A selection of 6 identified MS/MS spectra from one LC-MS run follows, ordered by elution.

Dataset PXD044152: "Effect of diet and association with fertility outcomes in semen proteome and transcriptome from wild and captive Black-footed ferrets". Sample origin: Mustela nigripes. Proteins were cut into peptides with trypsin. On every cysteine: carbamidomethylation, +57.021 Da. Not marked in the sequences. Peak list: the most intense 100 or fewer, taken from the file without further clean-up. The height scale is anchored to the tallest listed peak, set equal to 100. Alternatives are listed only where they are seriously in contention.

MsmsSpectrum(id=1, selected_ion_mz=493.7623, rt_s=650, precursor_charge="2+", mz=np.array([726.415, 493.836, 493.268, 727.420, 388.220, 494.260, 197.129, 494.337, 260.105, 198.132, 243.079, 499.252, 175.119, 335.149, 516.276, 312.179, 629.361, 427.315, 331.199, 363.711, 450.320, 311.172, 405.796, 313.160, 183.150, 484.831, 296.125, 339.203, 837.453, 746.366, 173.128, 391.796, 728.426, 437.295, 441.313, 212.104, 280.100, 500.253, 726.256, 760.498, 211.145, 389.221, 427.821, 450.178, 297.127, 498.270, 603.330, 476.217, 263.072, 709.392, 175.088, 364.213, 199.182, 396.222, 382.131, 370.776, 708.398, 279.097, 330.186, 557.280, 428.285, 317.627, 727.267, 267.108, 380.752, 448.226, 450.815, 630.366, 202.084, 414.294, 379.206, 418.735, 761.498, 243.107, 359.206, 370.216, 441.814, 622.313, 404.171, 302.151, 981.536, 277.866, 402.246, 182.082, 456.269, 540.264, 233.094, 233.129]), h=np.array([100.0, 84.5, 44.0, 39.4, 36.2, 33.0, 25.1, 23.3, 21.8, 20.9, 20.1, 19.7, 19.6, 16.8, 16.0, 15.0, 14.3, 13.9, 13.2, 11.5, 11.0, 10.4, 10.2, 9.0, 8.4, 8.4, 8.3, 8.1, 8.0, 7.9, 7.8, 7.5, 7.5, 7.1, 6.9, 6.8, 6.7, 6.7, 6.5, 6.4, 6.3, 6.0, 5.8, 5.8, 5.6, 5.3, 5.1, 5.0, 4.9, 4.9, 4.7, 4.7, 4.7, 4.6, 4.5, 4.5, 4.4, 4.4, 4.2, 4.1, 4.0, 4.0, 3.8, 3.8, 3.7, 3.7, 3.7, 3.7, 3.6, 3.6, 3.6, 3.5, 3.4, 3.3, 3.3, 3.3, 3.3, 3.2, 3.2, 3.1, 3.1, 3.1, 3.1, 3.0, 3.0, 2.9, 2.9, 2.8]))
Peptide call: MQPLQGPSK via the M+1 peak (99%)
Modified residues: none; Intensity explained: 40%; Bonds covered: 5 of 8; Source protein: Protein FAM71E2 isoform X1 (FAM71E2, A0A8U0UZ66); Position in protein: 10-18
Labelled peaks: 183.150 = internal PL-CO; 211.145 = internal PL; 243.079 = b2-NH3+; 260.105 = b2+; 331.199 = y3+; 339.203 = internal QPL; 363.711 = y7++; 364.213 = y7++ isotope; 388.220 = y4+; 389.221 = y4+ isotope; 396.222 = internal PLQG; 418.735 = y8-H2O++; 498.270 = y5-H2O+; 499.252 = y5-NH3+; 500.253 = y5-NH3+ isotope; 516.276 = y5+; 629.361 = y6+; 630.366 = y6+ isotope; 708.398 = y7-H2O+; 709.392 = y7-NH3+; 726.415 = y7+; 727.420 = y7+ isotope; 728.426 = y7+ 2nd isotope; 837.453 = y8-NH3+

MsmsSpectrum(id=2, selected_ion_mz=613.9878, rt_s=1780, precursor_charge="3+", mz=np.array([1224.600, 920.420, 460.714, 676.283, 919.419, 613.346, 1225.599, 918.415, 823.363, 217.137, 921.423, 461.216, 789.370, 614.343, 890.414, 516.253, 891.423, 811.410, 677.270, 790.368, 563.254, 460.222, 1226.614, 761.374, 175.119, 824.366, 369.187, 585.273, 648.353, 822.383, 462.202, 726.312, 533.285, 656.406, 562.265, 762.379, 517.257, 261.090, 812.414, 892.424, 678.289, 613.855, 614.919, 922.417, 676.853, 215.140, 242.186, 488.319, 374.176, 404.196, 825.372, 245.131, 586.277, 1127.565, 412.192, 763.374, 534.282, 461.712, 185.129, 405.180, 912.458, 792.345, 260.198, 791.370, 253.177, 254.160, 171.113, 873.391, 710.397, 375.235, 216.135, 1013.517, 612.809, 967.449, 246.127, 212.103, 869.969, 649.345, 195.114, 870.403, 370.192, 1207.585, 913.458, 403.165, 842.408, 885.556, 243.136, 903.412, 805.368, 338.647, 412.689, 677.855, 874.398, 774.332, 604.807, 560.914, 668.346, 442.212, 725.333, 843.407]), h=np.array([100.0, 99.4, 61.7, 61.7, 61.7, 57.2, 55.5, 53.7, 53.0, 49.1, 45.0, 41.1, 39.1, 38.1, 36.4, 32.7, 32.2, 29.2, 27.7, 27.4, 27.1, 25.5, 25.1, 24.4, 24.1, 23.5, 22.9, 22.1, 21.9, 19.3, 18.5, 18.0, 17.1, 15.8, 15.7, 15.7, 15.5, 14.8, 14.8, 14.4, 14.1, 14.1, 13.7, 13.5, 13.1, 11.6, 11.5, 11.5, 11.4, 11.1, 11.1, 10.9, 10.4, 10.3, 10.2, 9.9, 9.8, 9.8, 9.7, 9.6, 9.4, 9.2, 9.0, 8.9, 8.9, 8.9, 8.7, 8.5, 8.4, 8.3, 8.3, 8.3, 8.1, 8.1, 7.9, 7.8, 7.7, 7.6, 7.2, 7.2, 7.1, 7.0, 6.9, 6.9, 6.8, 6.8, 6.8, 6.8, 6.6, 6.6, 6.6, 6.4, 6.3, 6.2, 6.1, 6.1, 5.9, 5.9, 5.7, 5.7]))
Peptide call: LMELKPNTTYCLTVR via the M+1 peak (99%)
Modified residues: only the fixed ones; Intensity explained: 21%; Bonds covered: 12 of 14; Source protein: Fibronectin type III domain containing 8 (FNDC8, M3YTV9); Position in protein: 243-257
Labelled peaks: 175.119 = y1+; 217.137 = a2+; 245.131 = b2+; 374.176 = b3+; 375.235 = y3+; 488.319 = y4+; 648.353 = y5+; 668.346 = y11-NH3++; 676.853 = y11++; 811.410 = y6+; 812.414 = y6+ isotope; 912.458 = y7+; 913.458 = y7+ isotope; 1013.517 = y8+; 1127.565 = y9+; 1207.585 = y10-NH3+; 1224.600 = y10+; 1225.599 = y10+ isotope

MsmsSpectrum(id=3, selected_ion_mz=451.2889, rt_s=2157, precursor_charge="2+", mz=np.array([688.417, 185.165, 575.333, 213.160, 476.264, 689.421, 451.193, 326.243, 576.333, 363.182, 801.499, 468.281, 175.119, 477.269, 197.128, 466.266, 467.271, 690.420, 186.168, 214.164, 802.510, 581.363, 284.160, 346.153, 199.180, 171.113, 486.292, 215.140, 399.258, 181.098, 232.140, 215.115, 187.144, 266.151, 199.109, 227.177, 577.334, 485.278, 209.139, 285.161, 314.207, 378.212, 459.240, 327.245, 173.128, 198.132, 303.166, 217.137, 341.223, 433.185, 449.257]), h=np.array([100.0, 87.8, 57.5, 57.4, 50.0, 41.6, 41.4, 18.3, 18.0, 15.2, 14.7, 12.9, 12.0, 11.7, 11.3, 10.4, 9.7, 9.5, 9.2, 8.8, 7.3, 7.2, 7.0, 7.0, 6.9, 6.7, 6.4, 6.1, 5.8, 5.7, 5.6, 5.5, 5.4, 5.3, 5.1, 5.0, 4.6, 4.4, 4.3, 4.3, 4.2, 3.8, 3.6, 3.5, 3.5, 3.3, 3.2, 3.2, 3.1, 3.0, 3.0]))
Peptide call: VLLVLMGR via the M+1 peak (99%)
Modified residues: none; Intensity explained: 74%; Bonds covered: 7 of 7; Source protein: Profilin (PFN3, M3Z6H3); Position in protein: 106-113
Labelled peaks: 175.119 = y1+; 185.165 = a2+; 186.168 = a2+ isotope; 199.180 = internal LL-CO; 213.160 = b2+; 214.164 = b2+ isotope; 215.115 = y2-NH3+; 227.177 = internal LL; 232.140 = y2+; 326.243 = b3+; 327.245 = b3+ isotope; 346.153 = y3-NH3+; 363.182 = y3+; 459.240 = y4-NH3+; 476.264 = y4+; 477.269 = y4+ isotope; 575.333 = y5+; 576.333 = y5+ isotope; 577.334 = y5+ 2nd isotope; 688.417 = y6+; 689.421 = y6+ isotope; 690.420 = y6+ 2nd isotope; 801.499 = y7+

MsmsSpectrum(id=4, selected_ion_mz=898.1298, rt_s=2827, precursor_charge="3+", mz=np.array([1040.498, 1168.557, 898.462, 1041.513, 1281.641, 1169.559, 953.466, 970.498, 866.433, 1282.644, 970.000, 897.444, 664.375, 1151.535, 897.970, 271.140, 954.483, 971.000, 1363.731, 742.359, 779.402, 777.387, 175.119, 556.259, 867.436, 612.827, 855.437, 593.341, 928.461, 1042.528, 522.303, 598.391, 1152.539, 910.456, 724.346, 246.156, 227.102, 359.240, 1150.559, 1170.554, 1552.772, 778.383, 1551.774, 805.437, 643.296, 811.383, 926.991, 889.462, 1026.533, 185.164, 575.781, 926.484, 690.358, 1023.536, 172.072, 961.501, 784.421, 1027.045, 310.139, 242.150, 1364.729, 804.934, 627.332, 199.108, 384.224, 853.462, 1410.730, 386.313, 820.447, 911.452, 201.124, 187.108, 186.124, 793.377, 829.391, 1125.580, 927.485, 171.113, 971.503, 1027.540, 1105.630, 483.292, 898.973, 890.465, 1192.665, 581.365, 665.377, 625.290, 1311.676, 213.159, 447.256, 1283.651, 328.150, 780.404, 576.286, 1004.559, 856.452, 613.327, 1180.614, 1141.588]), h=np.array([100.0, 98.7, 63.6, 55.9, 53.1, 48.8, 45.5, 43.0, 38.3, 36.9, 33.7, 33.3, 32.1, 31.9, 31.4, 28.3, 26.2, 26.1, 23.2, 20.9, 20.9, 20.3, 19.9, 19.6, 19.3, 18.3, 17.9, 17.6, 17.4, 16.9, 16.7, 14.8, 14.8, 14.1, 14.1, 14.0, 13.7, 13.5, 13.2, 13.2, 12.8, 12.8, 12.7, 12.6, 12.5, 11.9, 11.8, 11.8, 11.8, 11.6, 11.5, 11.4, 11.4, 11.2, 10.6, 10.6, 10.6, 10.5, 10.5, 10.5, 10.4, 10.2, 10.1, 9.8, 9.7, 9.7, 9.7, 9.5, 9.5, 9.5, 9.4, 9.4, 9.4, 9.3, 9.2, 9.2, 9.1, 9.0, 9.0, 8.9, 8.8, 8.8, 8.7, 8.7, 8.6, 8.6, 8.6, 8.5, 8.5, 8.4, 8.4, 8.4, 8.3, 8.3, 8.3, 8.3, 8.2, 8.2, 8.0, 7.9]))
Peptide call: VSPETIDSVIVGNVIQSSSDAAYLAR via the M+1 peak (99%)
Modified residues: none; Intensity explained: 56%; Bonds covered: 19 of 25
Labelled peaks: 172.072 = internal GN; 175.119 = y1+; 185.164 = internal VI-CO; 187.108 = b2+; 199.108 = internal PE-CO; 213.159 = internal VI; 227.102 = internal PE; 242.150 = internal IQ; 246.156 = y2+; 271.140 = internal VGN; 310.139 = internal PET-H2O; 328.150 = internal PET; 359.240 = y3+; 384.224 = internal IVGN; 522.303 = y4+; 556.259 = internal PETID; 575.781 = y11-H2O++; 576.286 = y11-H2O++ isotope; 593.341 = y5+; 627.332 = b6+; 643.296 = internal PETIDS; 664.375 = y6+; 665.377 = y6+ isotope; 724.346 = b7-H2O+; 742.359 = b7+; 779.402 = y7+; 780.404 = y7+ isotope; 811.383 = b8-H2O+; 829.391 = b8+; 866.433 = y8+; 867.436 = y8+ isotope; 910.456 = b9-H2O+; 911.452 = b9-H2O+ isotope; 928.461 = b9+; 953.466 = y9+; 1023.536 = b10-H2O+; 1040.498 = y10+; 1151.535 = y11-NH3+; 1152.539 = y11-NH3+ isotope; 1168.557 = y11+; 1169.559 = y11+ isotope; 1170.554 = y11+ 2nd isotope; 1281.641 = y12+; 1282.644 = y12+ isotope; 1283.651 = y12+ 2nd isotope; 1311.676 = b13+; 1410.730 = b14+; 1551.774 = y15+; 1552.772 = y15+ isotope

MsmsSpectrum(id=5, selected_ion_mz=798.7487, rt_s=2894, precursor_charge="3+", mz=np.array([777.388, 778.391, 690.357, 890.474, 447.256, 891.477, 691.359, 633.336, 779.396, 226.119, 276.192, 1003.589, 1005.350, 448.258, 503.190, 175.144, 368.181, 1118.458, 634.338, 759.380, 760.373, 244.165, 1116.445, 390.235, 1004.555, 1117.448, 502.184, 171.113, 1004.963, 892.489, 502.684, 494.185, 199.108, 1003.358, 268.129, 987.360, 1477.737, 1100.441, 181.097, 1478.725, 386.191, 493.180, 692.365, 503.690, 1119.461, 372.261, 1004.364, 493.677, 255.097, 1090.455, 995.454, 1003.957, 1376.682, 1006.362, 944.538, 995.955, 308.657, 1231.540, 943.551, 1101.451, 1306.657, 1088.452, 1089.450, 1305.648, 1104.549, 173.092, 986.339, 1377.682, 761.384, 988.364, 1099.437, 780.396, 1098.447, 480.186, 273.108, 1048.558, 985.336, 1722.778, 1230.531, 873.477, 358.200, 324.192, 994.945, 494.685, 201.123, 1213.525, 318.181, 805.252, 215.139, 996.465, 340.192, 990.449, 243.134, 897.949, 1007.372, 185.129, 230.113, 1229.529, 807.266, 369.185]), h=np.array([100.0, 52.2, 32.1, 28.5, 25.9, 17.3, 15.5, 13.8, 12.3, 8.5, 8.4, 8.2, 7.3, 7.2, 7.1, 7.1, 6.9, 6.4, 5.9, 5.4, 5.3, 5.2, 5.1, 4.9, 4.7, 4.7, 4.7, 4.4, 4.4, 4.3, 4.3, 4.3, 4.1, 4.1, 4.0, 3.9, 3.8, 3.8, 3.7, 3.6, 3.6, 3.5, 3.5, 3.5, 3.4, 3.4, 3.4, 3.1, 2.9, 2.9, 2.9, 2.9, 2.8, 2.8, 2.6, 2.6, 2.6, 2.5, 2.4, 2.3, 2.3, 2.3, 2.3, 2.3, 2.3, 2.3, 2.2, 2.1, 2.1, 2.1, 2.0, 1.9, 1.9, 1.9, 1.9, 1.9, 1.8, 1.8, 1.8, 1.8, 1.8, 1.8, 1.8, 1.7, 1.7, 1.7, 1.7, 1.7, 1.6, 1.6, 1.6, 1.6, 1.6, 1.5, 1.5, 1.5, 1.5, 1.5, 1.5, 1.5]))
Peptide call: ATAIELGFLTAEQFDEWVKPK via the M+1 peak (90%)
Modified residues: none; Intensity explained: 6%; Bonds covered: 8 of 20
Labelled peaks: 173.092 = b2+; 226.119 = b3-H2O+; 244.165 = y2+; 372.261 = y3+; 897.949 = y15++; 1048.558 = y8+; 1305.648 = y10+; 1306.657 = y10+ isotope; 1376.682 = y11+; 1377.682 = y11+ isotope; 1477.737 = y12+

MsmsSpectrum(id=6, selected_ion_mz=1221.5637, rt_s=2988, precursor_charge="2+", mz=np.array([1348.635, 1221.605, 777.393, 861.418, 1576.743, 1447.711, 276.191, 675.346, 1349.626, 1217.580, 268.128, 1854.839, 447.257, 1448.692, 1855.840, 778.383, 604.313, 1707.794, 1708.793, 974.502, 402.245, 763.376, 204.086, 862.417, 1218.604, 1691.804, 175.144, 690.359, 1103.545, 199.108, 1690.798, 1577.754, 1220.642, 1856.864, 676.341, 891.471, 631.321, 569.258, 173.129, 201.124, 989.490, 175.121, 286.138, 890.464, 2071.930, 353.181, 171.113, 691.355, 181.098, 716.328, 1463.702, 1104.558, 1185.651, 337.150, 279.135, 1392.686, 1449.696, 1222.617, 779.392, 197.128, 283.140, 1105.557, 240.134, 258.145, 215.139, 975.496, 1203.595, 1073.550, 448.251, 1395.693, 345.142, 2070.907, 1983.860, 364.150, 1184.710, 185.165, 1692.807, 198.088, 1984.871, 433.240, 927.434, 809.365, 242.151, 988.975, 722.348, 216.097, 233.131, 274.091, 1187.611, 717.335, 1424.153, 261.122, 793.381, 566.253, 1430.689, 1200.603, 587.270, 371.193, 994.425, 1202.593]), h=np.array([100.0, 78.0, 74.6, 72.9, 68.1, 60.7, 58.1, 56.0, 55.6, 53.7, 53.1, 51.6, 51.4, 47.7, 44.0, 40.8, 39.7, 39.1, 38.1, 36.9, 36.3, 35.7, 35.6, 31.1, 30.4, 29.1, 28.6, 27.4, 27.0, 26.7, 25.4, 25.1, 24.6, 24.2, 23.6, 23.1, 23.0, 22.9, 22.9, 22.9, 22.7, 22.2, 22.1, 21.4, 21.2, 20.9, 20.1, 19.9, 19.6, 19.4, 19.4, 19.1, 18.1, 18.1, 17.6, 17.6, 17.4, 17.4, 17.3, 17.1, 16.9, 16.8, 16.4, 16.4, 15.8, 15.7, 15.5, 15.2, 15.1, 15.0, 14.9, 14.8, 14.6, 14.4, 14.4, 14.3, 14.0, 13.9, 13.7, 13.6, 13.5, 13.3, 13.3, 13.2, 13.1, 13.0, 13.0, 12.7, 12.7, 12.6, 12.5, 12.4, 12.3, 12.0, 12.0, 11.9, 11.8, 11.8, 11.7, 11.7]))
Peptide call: ELQSEFMEVMNEIWASDQVR via the M+1 peak (99%)
Modified residues: none; Intensity explained: 41%; Bonds covered: 15 of 19
Labelled peaks: 175.121 = y1+; 215.139 = a2+; 345.142 = internal QSE; 353.181 = b3-H2O+; 364.150 = internal SEF; 371.193 = b3+; 402.245 = y3+; 569.258 = b5-H2O+; 587.270 = b5+; 604.313 = y5+; 675.346 = y6+; 716.328 = b6-H2O+; 717.335 = b6-H2O+ isotope; 861.418 = y7+; 862.417 = y7+ isotope; 974.502 = y8+; 975.496 = y8+ isotope; 994.425 = b8+; 1103.545 = y9+; 1104.558 = y9+ isotope; 1105.557 = y9+ 2nd isotope; 1217.580 = y10+; 1348.635 = y11+; 1430.689 = y12-NH3+; 1447.711 = y12+; 1576.743 = y13+; 1577.754 = y13+ isotope; 1707.794 = y14+; 1708.793 = y14+ isotope; 1854.839 = y15+; 1855.840 = y15+ isotope; 1983.860 = y16+; 1984.871 = y16+ isotope; 2070.907 = y17+